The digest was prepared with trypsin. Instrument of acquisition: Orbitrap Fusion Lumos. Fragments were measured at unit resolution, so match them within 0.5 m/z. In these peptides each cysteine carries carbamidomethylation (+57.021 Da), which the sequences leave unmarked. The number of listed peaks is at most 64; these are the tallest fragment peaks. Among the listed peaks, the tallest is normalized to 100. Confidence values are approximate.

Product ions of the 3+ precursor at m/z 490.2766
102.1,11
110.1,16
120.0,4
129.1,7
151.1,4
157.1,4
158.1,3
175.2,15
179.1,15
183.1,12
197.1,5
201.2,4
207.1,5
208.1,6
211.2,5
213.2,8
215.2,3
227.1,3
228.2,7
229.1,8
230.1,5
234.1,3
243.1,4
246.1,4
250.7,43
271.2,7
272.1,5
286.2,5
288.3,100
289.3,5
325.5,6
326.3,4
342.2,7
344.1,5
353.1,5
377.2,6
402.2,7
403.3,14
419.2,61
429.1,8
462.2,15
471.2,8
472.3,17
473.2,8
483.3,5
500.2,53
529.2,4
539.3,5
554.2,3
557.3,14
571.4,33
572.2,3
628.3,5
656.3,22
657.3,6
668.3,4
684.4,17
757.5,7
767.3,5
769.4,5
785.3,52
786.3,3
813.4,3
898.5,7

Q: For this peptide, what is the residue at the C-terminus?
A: It is arginine (R).

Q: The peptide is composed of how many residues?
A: Its length is 12 residues.

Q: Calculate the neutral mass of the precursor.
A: The neutral mass is 1467.808 Da, from (m/z − 1.00728) × 3.

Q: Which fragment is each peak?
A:
- 175.2: y1
- 250.7: y4++
- 271.2: y2-NH3
- 288.3: y2
- 403.3: y3
- 483.3: y4-NH3
- 500.2: y4
- 539.3: b4-H2O
- 557.3: b4
- 571.4: y5
- 572.2: y5 13C
- 656.3: b5
- 657.3: b5 13C
- 684.4: y6
- 785.3: b6
- 786.3: b6 13C
- 813.4: y7
- 898.5: b7

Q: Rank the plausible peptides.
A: KWLEVEIAPDIR
How sure: almost certain
Runners-up: n/a

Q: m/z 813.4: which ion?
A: The peak at m/z 813.4 comes from y7, that is, the last 7 residues (EIAPDIR), charge 1+.